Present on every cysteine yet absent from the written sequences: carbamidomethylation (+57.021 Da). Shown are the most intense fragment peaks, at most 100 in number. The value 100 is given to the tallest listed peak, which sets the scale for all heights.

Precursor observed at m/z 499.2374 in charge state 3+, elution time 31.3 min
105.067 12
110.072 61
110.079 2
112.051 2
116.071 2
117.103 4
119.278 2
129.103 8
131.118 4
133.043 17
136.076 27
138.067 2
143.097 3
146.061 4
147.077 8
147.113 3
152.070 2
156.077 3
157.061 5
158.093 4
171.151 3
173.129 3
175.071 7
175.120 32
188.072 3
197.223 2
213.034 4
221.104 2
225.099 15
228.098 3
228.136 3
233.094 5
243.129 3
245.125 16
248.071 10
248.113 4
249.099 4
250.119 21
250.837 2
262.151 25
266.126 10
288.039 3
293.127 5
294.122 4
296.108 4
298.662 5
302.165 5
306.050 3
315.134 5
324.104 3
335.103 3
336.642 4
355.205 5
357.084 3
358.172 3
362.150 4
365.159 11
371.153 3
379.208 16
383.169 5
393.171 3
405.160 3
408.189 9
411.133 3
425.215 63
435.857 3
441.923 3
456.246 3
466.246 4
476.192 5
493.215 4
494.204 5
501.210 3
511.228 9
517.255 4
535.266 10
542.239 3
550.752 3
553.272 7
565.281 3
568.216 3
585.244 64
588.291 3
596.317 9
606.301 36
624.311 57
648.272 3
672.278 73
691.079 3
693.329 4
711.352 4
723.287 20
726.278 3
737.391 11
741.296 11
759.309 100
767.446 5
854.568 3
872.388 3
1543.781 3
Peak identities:
y1 +R	175.120
y2 +S	262.151
y3 +Y	425.215
y4 +C	585.244
y4++	293.127
y5 +S	672.278
y5++	336.642
y6 +S	759.309
y7 +L	872.388
b3 +IQH	379.208
b4 +S	466.246
b5 +S	553.272
b6 +A	624.311
b7 +L	737.391
y1-NH3	158.093
y2-NH3	245.125
y3-NH3	408.189
y4-NH3	568.216
y6-H2O	741.296
y6-H2O++	371.153
b5-H2O	535.266
b6-H2O	606.301
a6	596.317
internal-SS-CO	147.077
internal-SS-H2O	157.061
internal-SS	175.071
internal-HS	225.099
internal-SC	248.071
internal-QH	266.126
internal-CY-CO	296.108
internal-CY	324.104
internal-SSC	335.103
internal-HSSA	383.169
internal-SCY	411.133
imm H	110.072
imm C(cam)	133.043
imm Y	136.076
First choice: IQHSSALSSCYSR - firm
Elemental formula: C61H98N20O22S
Precursor mass error: +1.2 ppm
Residues whose order the peaks leave open: I1-H3

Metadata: Sampled organism(s): Homo sapiens. Affinity purification–mass spectrometry of EGFR was used to profile the phosphorylation, ubiquitination and interactome of wild-type and endocytosis-defective EGFR variants. Cells expressing each variant were left untreated or stimulated with EGF (at 37 °C or 4 °C) or the stress agent anisomycin, in triplicate, with parental cells as an immunoprecipitation background control. Enzyme: trypsin. Fragmentation was carried out by HCD.